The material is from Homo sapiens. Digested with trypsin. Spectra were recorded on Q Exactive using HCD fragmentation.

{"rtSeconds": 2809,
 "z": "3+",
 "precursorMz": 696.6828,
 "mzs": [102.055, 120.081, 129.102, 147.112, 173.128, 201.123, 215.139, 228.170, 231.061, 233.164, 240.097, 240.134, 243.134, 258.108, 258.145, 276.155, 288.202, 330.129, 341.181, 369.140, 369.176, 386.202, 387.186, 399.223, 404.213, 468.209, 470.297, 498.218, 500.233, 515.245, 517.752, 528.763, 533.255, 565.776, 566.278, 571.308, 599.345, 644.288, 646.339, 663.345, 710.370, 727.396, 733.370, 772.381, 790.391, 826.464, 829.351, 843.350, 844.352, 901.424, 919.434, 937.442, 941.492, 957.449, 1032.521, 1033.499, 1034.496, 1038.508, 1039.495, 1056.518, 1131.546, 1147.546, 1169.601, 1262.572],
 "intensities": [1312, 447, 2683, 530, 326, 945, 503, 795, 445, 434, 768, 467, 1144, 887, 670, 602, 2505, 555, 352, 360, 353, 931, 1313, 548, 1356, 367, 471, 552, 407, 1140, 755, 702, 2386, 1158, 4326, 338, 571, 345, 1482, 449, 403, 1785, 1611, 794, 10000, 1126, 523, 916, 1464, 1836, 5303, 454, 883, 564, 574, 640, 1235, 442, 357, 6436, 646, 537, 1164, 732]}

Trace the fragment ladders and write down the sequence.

With a charge of 3+, the precursor at m/z 696.6828 amounts to 2087.027 Da as a neutral molecule.

y series, read from the C-terminus, starting from water plus a proton (19.018):
y1 147.112: +128.094 = K
y2 276.155: +129.043 = E
y3 404.213: +128.058 = Q
y4 533.255: +129.042 = E
y5 646.339: +113.084 = L/I
y6 733.370: +87.031 = S
y7 790.391: +57.021 = G
y8 919.434: +129.043 = E
y9 1032.521: +113.087 = L/I
y10 1147.546: +115.025 = D
y11 1262.572: +115.026 = D
Last y ion to MH+: 825.46 = an open gap

Series: b; read from: N-terminus; start: a proton (1.007):
b2 228.170: +227.163 = a gap that could be K + V
b4 470.297: +242.127 = a gap that could be E + L/I, or K + N
b5 599.345: +129.048 = perhaps E
b6 727.396: +128.051 = Q
b7 826.464: +99.068 = V
b8 941.492: +115.028 = D
b9 1056.518: +115.026 = D
b10 1169.601: +113.083 = L/I

So far the sequence reads (227.163 Da)(242.127 Da)(129.048 Da)QVDDLEGSLEQEK, with masses in place of the unread parts. Mass does not tell L from I, so L stands for either.

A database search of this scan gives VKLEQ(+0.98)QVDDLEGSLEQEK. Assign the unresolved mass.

VK weighs 227.163, for the gap of 227.163.
LE weighs 242.127, for the gap of 242.127.
Q(+0.98) weighs 129.043, for the gap of 129.048.
Calculated mass 2087.027 Da; observed 2087.027 Da.

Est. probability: 0.85
Other possibilities: VKLEQQ(+0.98)VDDLEGSLEQEK - 0.10
Peak assignments (first sequence): y(1) = 147.11, y(2) = 276.16, y(3) = 404.21, y(4) = 533.26, y(5) = 646.34, y(6) = 733.37, y(7) = 790.39, y(8) = 919.43, y(9) = 1032.52, y(10) = 1147.55, y(11) = 1262.57, b(2) = 228.17, b(4) = 470.30, b(5) = 599.35, b(6) = 727.40, b(7) = 826.46, b(8) = 941.49, b(9) = 1056.52, b(9)++ = 528.76, b(10) = 1169.60, y(1)-H2O = 129.10, y(2)-H2O = 258.15, y(3)-H2O = 386.20, y(3)-NH3 = 387.19, y(4)-H2O = 515.25, y(7)-H2O = 772.38, y(8)-H2O = 901.42, b(6)-NH3 = 710.37, b(9)-H2O = 1038.51, b(9)-NH3 = 1039.50, internal SL-CO = 173.13, internal SL = 201.12, internal LE-CO = 215.14, internal DD = 231.06, internal LE = 243.13, internal Q(+0.98)Q = 258.11, internal VDD = 330.13, internal LEQ(+0.98)Q = 500.23, Imm-E = 102.06